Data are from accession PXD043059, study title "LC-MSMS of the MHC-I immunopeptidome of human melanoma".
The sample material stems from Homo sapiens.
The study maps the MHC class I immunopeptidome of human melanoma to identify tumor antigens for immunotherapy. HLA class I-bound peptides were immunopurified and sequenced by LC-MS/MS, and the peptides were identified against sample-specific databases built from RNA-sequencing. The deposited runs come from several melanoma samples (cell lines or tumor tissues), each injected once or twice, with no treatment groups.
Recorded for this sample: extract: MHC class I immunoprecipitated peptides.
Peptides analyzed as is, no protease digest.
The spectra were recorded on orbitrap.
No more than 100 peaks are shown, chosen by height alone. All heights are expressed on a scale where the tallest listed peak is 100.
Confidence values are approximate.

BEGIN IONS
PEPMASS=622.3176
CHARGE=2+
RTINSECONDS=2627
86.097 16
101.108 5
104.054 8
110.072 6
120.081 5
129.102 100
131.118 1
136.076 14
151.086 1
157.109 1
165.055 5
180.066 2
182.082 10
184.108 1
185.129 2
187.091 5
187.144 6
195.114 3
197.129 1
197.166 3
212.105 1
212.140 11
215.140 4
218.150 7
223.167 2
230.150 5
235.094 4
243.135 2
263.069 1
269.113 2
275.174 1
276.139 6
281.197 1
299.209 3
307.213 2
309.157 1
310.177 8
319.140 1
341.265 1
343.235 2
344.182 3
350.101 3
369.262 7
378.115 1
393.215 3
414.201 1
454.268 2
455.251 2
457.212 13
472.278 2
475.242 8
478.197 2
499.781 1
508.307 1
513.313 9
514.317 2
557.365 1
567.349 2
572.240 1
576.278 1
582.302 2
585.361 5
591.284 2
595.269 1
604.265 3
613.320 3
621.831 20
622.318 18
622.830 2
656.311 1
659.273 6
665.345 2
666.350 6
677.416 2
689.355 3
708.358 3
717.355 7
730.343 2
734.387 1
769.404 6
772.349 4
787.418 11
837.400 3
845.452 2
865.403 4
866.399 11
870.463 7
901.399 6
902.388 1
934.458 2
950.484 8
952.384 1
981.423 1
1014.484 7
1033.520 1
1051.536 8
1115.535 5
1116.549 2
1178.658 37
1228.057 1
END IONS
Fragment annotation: 182.082 is y1; 310.177 is y2; 457.212 is y3; 572.240 is y4; 659.273 is y5; 772.349 is y6; 901.399 is y7; 1014.484 is y8; 1115.535 is y9; 230.150 is b2; 343.235 is b3; 472.278 is b4; 585.361 is b5; 787.418 is b7; 934.458 is b8; 393.215 is y3-64; 708.358 is y6-64; 837.400 is y7-64; 950.484 is y8-64; 1051.536 is y9-64; 212.140 is b2-18; 454.268 is b4-18; 455.251 is b4-17; 567.349 is b5-18; 769.404 is b7-18; 870.463 is b8-64; 101.108 is a1; 557.365 is a5; 622.318 is p^2+; 344.182 is internal-TIE; 350.101 is internal-SDM[+15.9949]; 478.197 is internal-SDM[+15.9949]K; 86.097 is imm. L/I; 104.054 is imm. M; 136.076 is imm. Y
Peptide: KTIEISDM[+15.9949]KY
How sure: confident, 99%
Modifications: oxidation on M8 | Precursor error: +3.3 ppm | Explained intensity: 39% | Backbone bonds with an ion: 9 of 9 | Taxon: Homo sapiens